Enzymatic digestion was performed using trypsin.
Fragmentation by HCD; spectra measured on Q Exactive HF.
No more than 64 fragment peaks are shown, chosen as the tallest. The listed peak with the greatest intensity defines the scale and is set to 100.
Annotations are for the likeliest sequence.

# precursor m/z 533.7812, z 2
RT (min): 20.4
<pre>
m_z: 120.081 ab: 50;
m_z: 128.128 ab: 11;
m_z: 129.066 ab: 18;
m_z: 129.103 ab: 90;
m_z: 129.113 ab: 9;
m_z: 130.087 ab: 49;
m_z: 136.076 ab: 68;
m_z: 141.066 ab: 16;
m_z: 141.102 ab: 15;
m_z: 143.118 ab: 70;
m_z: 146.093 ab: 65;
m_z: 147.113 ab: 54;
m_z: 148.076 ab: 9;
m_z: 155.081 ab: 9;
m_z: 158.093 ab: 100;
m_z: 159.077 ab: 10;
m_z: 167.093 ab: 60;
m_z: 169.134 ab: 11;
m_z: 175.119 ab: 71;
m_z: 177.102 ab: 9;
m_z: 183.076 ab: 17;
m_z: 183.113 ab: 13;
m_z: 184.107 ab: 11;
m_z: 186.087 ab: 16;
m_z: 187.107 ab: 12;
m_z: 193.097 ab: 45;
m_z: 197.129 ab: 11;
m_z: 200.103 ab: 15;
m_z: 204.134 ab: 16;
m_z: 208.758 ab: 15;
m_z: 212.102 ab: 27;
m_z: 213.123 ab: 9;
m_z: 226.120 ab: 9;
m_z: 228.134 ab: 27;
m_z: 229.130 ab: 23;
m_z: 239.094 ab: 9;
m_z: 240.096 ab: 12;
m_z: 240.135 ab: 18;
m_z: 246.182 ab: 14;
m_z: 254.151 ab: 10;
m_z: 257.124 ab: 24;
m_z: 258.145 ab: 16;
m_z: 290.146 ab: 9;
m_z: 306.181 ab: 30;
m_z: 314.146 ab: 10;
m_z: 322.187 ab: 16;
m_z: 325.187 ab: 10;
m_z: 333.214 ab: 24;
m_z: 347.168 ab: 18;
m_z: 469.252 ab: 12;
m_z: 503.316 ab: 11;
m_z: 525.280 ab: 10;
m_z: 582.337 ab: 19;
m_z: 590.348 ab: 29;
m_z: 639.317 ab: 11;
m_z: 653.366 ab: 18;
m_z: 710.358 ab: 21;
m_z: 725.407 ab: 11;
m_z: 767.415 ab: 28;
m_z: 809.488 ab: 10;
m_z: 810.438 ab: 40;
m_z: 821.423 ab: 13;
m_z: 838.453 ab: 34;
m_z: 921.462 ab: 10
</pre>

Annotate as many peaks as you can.
b1 129.066
y1-H2O 129.103
y1-NH3 130.087
Y immonium 136.076
y1 147.113
a2 229.130
b2-NH3 240.096
int(SGL-H2O) 240.135
y2 246.182
b2 257.124
int(SGL) 258.145
b3 314.146
y3 333.214
y5 503.316
y6 590.348
y8 810.438
y9-NH3 921.462

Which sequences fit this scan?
{"[Carbamidomethyl]-AQGYSGLSVK": "85%", "something unlisted": "15%"}

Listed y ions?
y1, y2, y3, y5, y6 and y8.

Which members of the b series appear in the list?
b1, b2 and b3.

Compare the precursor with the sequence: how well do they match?
With a calculated m/z of 533.7800, the error comes to +2.2 ppm.

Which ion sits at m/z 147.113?
The identity of the m/z 147.113 peak is y1: the last residue (K), charge 1+.